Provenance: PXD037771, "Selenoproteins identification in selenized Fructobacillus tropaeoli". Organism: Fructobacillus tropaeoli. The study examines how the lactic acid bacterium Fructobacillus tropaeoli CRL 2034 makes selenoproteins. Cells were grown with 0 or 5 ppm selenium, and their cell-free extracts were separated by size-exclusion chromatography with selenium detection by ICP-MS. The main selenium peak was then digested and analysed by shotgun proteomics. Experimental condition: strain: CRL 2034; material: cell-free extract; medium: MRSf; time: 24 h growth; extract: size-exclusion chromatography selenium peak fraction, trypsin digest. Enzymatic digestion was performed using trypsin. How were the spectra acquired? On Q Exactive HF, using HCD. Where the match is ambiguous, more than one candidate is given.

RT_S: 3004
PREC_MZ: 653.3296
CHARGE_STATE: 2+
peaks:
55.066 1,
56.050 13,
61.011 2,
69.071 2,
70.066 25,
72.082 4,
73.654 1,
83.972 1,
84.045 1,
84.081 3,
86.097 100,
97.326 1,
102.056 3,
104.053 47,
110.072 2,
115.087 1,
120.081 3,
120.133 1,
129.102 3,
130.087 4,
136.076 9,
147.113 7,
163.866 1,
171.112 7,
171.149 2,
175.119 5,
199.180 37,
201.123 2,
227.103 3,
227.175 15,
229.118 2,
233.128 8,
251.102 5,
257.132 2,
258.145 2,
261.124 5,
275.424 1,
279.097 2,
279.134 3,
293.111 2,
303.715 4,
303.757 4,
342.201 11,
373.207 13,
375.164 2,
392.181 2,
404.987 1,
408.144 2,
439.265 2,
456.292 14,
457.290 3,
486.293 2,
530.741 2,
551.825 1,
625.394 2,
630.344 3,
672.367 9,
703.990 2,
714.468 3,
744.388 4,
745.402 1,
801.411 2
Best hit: LGMPYNGSLPEK
Certainty: 0.99
Close rivals: nothing close
Mods: none; Elemental formula: C58H92N14O18S; Calculated monoisotopic mass: 1304.6435 Da; Precursor mass error: +0.9 ppm; Share of listed intensity explained: 59%; Bond coverage: 6 of 11; From protein: MMPL/SSD domain (R53137_KAKDMLNK_01120, A0ABM9MXN6); Taxon: Fructobacillus tropaeoli; Measured neutral mass: 1304.645 Da
Peaks accounted for: immonium P 70.066, immonium E-H2O 84.045, immonium K-NH3 84.081, immonium L/I 86.097, immonium E 102.056, immonium M 104.053, y1-H2O 129.102, y1-NH3 130.087, immonium Y 136.076, y1 147.113, b2 171.112, int SL 201.123, int PE 227.103, int PY-CO 233.128, y2-H2O 258.145, int PY 261.124, y3 373.207, int PYN 375.164, y4 486.293, y6 630.344, y7 744.388